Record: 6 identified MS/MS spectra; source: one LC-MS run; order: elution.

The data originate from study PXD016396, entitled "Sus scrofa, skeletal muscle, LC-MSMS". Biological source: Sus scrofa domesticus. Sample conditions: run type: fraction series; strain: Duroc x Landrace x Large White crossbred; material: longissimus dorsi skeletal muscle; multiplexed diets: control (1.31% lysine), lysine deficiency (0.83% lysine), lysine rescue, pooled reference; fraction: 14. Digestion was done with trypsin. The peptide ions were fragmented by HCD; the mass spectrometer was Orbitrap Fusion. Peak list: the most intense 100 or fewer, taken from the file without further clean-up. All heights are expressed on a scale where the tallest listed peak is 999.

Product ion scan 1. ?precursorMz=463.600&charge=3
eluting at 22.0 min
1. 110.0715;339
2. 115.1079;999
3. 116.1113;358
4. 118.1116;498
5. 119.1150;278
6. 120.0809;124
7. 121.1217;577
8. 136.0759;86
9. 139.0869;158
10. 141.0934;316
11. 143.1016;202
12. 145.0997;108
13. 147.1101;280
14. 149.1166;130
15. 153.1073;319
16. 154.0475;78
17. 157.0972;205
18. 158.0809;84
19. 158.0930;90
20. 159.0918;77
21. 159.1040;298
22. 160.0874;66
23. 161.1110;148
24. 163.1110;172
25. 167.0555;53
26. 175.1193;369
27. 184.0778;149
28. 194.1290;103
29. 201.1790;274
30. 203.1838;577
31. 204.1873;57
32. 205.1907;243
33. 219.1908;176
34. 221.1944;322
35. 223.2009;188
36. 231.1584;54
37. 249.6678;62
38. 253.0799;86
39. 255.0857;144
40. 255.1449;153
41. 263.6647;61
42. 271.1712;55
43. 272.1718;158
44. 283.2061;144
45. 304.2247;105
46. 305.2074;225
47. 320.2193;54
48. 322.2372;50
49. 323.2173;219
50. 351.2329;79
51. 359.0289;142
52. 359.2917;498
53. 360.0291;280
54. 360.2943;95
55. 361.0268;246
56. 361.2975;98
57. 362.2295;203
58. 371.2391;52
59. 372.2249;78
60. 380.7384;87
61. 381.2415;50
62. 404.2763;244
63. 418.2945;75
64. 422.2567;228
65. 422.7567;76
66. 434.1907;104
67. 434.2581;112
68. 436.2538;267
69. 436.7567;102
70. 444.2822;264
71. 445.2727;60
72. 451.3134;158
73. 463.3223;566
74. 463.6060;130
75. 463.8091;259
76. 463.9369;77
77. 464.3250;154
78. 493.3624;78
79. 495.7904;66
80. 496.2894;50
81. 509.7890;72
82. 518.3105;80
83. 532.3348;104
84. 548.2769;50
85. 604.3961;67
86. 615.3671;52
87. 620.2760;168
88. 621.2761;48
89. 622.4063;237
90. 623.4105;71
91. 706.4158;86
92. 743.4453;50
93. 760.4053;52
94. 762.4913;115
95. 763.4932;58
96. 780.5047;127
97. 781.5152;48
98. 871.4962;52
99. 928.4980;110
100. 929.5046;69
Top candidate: (+304.21)-RPANQFVPR, fairly high
Modified residues: an iTRAQ 8-plex tag on the N-terminus
Species: Sus scrofa
Assigned peaks: 115.1079 (reporter) | 121.1217 (reporter) | 118.1116 (reporter) | 175.1193 (y1) | 116.1113 (reporter) | 119.1150 (reporter) | 436.2538 (b5^2) | 272.1718 (y2) | 255.1449 (y2-NH3) | 463.6060 (precursor^3) | 928.4980 (y8) | 436.7567 (b5^2 13C) | 158.0930 (y1-NH3) | 518.3105 (y4) | 372.2249 (b4^2) | 463.9369 (precursor^3 13C) | 509.7890 (b6^2) | 929.5046 (y8 13C) | 271.1712 (b2-NH3^2) | 231.1584 (b1^2) | 871.4962 (b5) | 371.2391 (y3) | 760.4053 (y6) | 743.4453 (b4)

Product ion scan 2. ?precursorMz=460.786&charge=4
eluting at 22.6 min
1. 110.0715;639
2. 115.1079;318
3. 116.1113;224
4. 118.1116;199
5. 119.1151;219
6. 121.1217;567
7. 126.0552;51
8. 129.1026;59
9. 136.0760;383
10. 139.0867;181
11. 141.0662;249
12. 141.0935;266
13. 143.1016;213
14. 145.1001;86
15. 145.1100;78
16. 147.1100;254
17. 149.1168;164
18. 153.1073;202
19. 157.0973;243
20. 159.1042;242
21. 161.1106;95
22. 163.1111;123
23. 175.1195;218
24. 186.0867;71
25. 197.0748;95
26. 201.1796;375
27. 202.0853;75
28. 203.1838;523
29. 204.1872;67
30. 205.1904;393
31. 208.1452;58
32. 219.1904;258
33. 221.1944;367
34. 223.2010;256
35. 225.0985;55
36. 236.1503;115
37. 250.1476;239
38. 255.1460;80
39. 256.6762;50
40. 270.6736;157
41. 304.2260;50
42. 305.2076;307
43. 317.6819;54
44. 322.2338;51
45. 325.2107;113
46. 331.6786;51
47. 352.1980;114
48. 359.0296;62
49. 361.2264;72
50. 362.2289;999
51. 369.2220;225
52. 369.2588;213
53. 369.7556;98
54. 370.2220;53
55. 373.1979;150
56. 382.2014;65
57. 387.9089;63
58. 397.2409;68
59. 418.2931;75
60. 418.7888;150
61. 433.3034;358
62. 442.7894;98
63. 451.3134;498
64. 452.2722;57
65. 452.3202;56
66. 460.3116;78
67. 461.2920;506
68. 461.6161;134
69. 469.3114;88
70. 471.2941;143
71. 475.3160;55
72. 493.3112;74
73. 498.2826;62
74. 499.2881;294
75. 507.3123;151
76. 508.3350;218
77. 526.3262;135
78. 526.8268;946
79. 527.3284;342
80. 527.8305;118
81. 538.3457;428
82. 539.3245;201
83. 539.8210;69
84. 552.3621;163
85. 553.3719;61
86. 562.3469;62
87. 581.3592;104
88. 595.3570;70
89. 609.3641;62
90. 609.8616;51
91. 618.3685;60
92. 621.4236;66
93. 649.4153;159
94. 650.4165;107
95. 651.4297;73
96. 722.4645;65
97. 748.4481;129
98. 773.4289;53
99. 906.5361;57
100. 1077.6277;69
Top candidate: (+304.21)-K(+304.21)VTDHISK(+304.21), high
Modified residues: an iTRAQ 8-plex tag on the N-terminus, an iTRAQ 8-plex tag on K1 and an iTRAQ 8-plex tag on K8
Assigned peaks: 526.8268 (b4^2) | 110.0715 (imm H) | 121.1217 (reporter) | 451.3134 (y1) | 538.3457 (y2) | 433.3034 (y1-H2O) | 527.3284 (b4^2 13C) | 115.1079 (reporter) | 305.2076 (cleaved tag) | 116.1113 (reporter) | 119.1151 (reporter) | 369.2588 (b1^2) | 118.1116 (reporter) | 418.7888 (b2^2) | 527.8305 (b4^2 13C2) | 469.3114 (b3^2) | 651.4297 (y3) | 595.3570 (b5^2) | 397.2409 (b5^3) | 452.3202 (y1 13C)

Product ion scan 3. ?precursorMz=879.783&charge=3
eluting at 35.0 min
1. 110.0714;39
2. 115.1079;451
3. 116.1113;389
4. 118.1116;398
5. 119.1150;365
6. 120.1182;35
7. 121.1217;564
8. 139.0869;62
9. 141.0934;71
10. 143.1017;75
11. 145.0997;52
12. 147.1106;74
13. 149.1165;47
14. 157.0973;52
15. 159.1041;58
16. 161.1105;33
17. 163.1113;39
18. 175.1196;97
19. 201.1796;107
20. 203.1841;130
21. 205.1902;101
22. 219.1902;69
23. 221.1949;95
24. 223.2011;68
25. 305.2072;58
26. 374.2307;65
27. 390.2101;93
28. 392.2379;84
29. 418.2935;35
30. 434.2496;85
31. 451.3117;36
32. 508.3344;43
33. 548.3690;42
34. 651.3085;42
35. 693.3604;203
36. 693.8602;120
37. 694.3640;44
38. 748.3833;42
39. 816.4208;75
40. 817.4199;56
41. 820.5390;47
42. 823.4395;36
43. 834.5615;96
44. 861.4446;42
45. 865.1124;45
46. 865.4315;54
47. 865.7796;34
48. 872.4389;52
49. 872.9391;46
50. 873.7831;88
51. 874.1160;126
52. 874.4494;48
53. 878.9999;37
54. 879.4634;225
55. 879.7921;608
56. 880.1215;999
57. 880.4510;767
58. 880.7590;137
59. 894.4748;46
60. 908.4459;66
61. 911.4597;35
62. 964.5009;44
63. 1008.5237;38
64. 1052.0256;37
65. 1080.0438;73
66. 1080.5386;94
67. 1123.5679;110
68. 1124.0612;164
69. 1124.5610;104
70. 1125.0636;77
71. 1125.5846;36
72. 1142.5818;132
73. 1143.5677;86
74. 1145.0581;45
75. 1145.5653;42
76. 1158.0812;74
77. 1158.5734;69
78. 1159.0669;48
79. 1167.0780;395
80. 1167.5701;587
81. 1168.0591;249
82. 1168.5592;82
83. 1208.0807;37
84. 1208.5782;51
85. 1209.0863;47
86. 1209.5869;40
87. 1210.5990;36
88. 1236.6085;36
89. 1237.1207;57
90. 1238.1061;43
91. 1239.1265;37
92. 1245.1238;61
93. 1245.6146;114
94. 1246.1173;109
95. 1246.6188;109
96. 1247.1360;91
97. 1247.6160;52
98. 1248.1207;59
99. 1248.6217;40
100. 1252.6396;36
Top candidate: (+304.21)-SSGSSLAGTAESRPQTPLSEASGR, high
Modified residues: an iTRAQ 8-plex tag on the N-terminus
Assigned peaks: 121.1217 (reporter) | 115.1079 (reporter) | 118.1116 (reporter) | 116.1113 (reporter) | 119.1150 (reporter) | 693.3604 (y13^2) | 1142.5818 (y11) | 874.1160 (precursor-H2O^3 13C) | 693.8602 (y13^2 13C) | 1123.5679 (b10) | 175.1196 (y1) | 1080.5386 (y22^2 13C) | 390.2101 (y4) | 873.7831 (precursor-H2O^3) | 392.2379 (b1) | 816.4208 (y8) | 1080.0438 (y22^2) | 817.4199 (y8 13C) | 872.4389 (y17^2) | 874.4494 (precursor-H2O^3 13C2) | 894.4748 (b7) | 872.9391 (y17^2 13C) | 694.3640 (y13^2 13C2) | 964.5009 (y19^2) | 748.3833 (b13^2) | 823.4395 (b6) | 1252.6396 (b11) | 911.4597 (b16^2) | 120.1182 (reporter)

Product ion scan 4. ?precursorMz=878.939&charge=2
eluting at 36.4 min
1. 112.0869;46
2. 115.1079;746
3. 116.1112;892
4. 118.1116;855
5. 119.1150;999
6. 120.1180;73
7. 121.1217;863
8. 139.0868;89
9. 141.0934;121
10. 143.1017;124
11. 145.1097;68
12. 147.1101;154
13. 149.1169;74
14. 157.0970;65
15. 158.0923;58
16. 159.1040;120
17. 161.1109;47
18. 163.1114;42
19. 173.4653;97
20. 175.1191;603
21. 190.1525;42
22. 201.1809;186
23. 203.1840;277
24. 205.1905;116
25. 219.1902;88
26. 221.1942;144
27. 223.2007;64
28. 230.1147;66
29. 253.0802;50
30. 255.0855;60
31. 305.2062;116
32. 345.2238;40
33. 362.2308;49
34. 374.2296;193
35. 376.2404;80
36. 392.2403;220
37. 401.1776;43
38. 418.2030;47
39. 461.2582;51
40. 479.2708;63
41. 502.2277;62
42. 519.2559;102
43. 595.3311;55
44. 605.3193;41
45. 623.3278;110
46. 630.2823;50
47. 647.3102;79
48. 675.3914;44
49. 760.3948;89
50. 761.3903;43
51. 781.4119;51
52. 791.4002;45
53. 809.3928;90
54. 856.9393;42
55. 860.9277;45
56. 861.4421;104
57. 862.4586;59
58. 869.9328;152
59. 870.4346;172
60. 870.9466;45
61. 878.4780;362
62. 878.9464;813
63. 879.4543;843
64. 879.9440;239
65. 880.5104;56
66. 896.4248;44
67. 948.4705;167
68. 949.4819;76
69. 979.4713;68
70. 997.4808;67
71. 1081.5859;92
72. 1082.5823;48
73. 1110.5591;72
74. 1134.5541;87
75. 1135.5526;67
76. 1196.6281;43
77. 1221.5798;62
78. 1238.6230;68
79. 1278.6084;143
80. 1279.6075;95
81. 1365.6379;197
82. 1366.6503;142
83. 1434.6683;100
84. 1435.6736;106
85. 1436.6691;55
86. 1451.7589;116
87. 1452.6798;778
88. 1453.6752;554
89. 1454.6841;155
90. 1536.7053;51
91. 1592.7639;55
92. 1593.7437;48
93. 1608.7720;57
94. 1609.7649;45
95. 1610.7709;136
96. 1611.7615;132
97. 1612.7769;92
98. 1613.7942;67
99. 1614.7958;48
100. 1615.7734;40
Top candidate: (+304.21)-SSGSWSTLQTQDR, high
Modified residues: an iTRAQ 8-plex tag on the N-terminus
Assigned peaks: 119.1150 (reporter) | 116.1112 (reporter) | 121.1217 (reporter) | 118.1116 (reporter) | 115.1079 (reporter) | 175.1191 (y1) | 392.2403 (b1) | 1365.6379 (y12) | 870.4346 (precursor-H2O^2 13C) | 948.4705 (y8) | 869.9328 (precursor-H2O^2) | 1278.6084 (y11) | 1366.6503 (y12 13C) | 623.3278 (b4) | 861.4421 (y7) | 519.2559 (y4) | 1279.6075 (y11 13C) | 809.3928 (b5) | 760.3948 (y6) | 1134.5541 (y9) | 647.3102 (y5) | 949.4819 (y8 13C) | 120.1180 (reporter) | 1110.5591 (b8) | 979.4713 (b7-H2O) | 1238.6230 (b9) | 997.4808 (b7) | 1135.5526 (y9 13C) | 479.2708 (b2) | 1221.5798 (y10) | 502.2277 (y4-NH3) | 158.0923 (y1-NH3) | 595.3311 (a4) | 781.4119 (a5) | 461.2582 (b2-H2O) | 630.2823 (y5-NH3) | 418.2030 (y3) | 112.0869 (imm R-NH3) | 791.4002 (b5-H2O) | 896.4248 (b6) | 401.1776 (y3-NH3) | 605.3193 (b4-H2O)

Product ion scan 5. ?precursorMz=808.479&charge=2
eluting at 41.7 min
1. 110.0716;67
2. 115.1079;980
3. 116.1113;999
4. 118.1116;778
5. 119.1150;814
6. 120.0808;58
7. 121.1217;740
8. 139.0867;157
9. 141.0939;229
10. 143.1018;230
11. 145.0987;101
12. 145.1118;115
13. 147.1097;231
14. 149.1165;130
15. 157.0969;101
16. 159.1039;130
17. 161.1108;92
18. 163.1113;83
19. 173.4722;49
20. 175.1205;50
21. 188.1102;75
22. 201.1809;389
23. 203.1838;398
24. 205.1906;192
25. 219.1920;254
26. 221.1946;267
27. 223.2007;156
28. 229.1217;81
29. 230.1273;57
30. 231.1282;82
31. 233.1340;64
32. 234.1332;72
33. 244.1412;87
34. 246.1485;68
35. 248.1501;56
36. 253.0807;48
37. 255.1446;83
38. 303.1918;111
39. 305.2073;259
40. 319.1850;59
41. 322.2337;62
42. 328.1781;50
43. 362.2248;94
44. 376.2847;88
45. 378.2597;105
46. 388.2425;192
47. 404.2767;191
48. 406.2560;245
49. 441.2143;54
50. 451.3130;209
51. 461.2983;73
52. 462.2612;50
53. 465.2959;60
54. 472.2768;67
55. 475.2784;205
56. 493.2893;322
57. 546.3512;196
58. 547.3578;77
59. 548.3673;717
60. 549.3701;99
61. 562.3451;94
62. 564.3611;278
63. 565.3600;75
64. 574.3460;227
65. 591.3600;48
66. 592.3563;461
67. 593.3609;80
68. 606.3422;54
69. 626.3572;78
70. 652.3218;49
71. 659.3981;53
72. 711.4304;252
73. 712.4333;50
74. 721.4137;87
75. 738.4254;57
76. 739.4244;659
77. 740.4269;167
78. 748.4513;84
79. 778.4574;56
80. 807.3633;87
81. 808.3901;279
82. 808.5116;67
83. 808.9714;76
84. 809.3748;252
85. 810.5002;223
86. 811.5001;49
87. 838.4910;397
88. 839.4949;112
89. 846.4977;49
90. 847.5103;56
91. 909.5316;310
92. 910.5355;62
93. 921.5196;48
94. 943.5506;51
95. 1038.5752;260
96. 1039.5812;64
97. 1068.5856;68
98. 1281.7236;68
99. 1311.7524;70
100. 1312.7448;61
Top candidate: (+304.21)-TSVFVTEPK(+304.21), high
Modified residues: an iTRAQ 8-plex tag on the N-terminus and an iTRAQ 8-plex tag on K9
Species: Sus scrofa
Assigned peaks: 116.1113 (reporter) | 115.1079 (reporter) | 119.1150 (reporter) | 118.1116 (reporter) | 121.1217 (reporter) | 548.3673 (y2) | 739.4244 (b4) | 592.3563 (b3) | 838.4910 (b5) | 493.2893 (b2) | 564.3611 (a3) | 711.4304 (a4) | 406.2560 (b1) | 574.3460 (b3-H2O) | 810.5002 (a5) | 451.3130 (y1) | 475.2784 (b2-H2O) | 740.4269 (b4 13C) | 839.4949 (b5 13C) | 378.2597 (a1) | 549.3701 (y2 13C) | 721.4137 (b4-H2O) | 593.3609 (b3 13C) | 565.3600 (a3 13C) | 1068.5856 (b7) | 465.2959 (a2) | 778.4574 (y4) | 659.3981 (y3-H2O) | 712.4333 (a4 13C) | 811.5001 (a5 13C) | 921.5196 (b6-H2O)

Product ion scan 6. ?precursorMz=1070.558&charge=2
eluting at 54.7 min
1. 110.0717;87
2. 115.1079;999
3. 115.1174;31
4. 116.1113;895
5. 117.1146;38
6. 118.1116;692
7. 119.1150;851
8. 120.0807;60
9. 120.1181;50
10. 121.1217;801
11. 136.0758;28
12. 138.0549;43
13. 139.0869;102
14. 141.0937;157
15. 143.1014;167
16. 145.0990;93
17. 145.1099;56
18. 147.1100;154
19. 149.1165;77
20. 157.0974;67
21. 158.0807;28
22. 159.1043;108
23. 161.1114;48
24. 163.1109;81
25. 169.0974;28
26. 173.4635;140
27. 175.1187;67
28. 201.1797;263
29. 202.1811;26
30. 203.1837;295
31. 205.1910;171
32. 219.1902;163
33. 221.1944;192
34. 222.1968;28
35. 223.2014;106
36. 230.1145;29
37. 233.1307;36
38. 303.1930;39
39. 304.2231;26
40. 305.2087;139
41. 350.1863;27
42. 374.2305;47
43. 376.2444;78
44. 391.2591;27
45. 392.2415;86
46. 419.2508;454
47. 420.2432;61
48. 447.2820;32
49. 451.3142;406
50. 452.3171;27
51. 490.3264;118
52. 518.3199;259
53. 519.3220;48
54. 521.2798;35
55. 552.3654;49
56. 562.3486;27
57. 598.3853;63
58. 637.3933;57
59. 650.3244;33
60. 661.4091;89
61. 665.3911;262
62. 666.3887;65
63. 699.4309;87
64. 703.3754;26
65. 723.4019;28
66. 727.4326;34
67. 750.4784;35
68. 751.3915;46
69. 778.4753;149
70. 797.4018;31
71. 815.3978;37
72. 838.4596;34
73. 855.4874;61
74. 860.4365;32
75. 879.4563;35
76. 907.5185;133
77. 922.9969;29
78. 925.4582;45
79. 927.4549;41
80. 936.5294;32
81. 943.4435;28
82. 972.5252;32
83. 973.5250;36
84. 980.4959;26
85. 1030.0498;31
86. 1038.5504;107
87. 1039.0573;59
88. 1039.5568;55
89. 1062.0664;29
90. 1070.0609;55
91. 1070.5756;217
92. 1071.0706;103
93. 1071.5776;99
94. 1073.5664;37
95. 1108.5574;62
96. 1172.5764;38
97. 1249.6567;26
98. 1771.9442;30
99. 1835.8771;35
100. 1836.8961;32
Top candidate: (+304.21)-NVFIEC(+57.02)TGTDFTK(+304.21), high
Modified residues: an iTRAQ 8-plex tag on the N-terminus, carbamidomethylation on C6 and an iTRAQ 8-plex tag on K13
Assigned peaks: 115.1079 (reporter) | 116.1113 (reporter) | 119.1150 (reporter) | 121.1217 (reporter) | 118.1116 (reporter) | 419.2508 (b1) | 451.3142 (y1) | 665.3911 (b3) | 518.3199 (b2) | 778.4753 (b4) | 305.2087 (cleaved tag) | 907.5185 (b5) | 490.3264 (a2) | 699.4309 (y3) | 666.3887 (b3 13C) | 637.3933 (a3) | 120.1181 (reporter) | 552.3654 (y2) | 519.3220 (b2 13C) | 117.1146 (reporter) | 1073.5664 (y7) | 973.5250 (y6 13C) | 750.4784 (a4) | 972.5252 (y6) | 115.1174 (reporter) | 391.2591 (a1) | 452.3171 (y1 13C)